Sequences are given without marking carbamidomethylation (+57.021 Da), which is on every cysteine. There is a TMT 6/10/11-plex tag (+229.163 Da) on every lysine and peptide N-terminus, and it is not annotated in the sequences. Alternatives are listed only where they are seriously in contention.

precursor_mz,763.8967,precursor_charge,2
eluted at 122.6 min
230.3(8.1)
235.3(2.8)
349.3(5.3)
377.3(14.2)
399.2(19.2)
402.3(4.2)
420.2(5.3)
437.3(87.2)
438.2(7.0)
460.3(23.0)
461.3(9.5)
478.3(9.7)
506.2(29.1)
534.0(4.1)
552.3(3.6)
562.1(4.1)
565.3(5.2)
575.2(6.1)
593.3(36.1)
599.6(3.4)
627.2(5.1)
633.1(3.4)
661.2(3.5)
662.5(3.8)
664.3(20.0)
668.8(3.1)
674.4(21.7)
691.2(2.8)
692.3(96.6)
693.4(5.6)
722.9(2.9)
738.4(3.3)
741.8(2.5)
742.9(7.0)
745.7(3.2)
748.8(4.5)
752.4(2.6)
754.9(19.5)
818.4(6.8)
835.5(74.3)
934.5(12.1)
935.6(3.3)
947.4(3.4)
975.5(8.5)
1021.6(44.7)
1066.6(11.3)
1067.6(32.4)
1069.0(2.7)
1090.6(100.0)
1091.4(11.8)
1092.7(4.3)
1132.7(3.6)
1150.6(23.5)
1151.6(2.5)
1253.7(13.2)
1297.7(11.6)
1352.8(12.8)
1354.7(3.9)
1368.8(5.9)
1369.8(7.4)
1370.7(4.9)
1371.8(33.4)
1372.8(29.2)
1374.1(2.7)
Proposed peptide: FESVPWDYVR (prob. 99%)
Molecular formula: C70[13C]4H104N15[15N]O19; Calculated monoisotopic mass: 1525.7768 Da; Mass error: +1.3 ppm; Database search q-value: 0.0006; Source protein: ATP-dependent RNA helicase TDRD9 (PAPYR_10848, A0ABQ8U524)
Peaks accounted for:
y3 +YVR	437.3
y4 +D	552.3
y5 +W	738.4
y6 +P	835.5
y7 +V	934.5
y8 +S	1021.6
y9 +E	1150.6
b1 +F	377.3
b2 +E	506.2
b3 +S	593.3
b4 +V	692.3
b6 +PW	975.5
b7 +D	1090.6
b8 +Y	1253.7
b9 +V	1352.8
y3-NH3	420.2
y6-NH3	818.4
y9-H2O	1132.7
b4-H2O	674.4
a1	349.3
a2	478.3
a3	565.3
a4	664.3
precursor-H2O++	754.9
y3 isotope	438.2
b4 isotope	693.4
y7 isotope	935.6
b7 isotope	1091.4
y9 isotope	1151.6

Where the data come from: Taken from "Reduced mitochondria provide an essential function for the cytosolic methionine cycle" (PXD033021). Organism: Paratrimastix pyriformis. Protein cleavage by trypsin. Fragment spectra were generated by CID and measured on Orbitrap Fusion. Low-resolution MS/MS; allow 0.5 m/z on fragment masses.